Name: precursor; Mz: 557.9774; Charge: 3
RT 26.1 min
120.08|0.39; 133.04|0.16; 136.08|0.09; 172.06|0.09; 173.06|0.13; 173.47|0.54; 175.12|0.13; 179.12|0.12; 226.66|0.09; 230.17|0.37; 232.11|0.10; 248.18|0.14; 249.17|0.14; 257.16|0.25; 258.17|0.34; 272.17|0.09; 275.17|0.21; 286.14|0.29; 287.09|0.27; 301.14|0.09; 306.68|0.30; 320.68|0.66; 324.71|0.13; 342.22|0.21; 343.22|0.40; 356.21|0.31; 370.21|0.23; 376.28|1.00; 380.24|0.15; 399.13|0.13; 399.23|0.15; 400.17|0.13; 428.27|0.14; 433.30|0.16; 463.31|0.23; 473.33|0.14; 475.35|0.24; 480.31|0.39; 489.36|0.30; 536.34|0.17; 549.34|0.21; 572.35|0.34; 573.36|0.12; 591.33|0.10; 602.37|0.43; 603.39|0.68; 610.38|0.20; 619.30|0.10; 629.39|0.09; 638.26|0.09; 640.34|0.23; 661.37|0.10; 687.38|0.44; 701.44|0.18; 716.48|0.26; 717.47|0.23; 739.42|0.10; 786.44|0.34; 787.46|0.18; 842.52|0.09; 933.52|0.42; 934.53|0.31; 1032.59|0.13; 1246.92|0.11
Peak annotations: 120.08 = Imm-F | 133.04 = Imm-C(cam) | 175.12 = y1 | 230.17 = cleaved tag | 320.68 = b3(2+) | 370.21 = b4(2+) | 480.31 = b2 | 572.35 = y5 | 640.34 = b3 | 687.38 = y6 | 739.42 = b4 | 786.44 = y7 | 933.52 = y8 | 1032.59 = y9
Rank 1: [TMT6plex]-LHC[Carbamidomethyl]VFVDNGLLR - confident, 99%
PTMs: a TMT 6/10/11-plex tag on the N-terminus and carbamidomethylation on C3
Elemental formula: C72[13C]4H123N20[15N]O19S
Calculated monoisotopic mass: 1670.9129 Da
Precursor error: -1.5 ppm
Bonds covered: 7 of 11
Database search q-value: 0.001
Protein's organism: Chlamydomonas reinhardtii
Measured neutral mass: 1670.910 Da
Order not shown by the fragments: L1-H2, N8-L11

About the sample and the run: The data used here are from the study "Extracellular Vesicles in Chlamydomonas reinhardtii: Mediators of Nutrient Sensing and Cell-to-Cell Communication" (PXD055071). In terms of species, the sample is from Chlamydomonas reinhardtii. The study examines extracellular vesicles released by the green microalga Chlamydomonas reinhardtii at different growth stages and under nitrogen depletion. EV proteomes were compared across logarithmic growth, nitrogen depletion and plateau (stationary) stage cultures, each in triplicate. Sample conditions: material: extracellular vesicles from culture medium. Protease: trypsin. Fragmentation by HCD; spectra measured on Orbitrap Fusion.